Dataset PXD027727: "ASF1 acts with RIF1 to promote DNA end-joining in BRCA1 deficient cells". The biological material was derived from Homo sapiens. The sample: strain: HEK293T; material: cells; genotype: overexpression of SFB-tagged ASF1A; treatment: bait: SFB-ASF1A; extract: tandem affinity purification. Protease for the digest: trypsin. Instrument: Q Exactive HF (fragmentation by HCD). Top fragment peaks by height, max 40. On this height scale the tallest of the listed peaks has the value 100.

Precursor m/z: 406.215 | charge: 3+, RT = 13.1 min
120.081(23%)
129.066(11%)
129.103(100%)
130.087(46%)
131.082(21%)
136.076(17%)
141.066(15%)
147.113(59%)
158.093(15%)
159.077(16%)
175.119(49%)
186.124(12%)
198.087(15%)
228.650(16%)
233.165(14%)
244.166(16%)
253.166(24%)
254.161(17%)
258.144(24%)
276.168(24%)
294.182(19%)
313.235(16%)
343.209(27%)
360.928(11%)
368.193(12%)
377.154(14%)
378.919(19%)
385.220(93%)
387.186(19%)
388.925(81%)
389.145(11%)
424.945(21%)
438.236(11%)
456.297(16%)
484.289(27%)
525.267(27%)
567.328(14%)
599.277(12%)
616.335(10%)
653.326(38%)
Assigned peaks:
* 147.113 = y1 +K
* 385.220 = b3 +IRD
* 484.289 = b4 +V
* 129.103 = y1-H2O
* 130.087 = y1-NH3
* 258.144 = y2-H2O
* 387.186 = y3-NH3
* 253.166 = b2-NH3
* 368.193 = b3-NH3
* 567.328 = b5-H2O
* 456.297 = a4
Peptide: IRDVTNNQEK (confidence 90%)
Molecular formula: C49H85N17O19
Calculated monoisotopic mass: 1215.6208 Da
Cleavages seen: 3 of 9
Source protein: Exosome complex exonuclease RRP44 (DIS3, Q9Y2L1)
Residues: 109-118
Observed mass: 1215.623 Da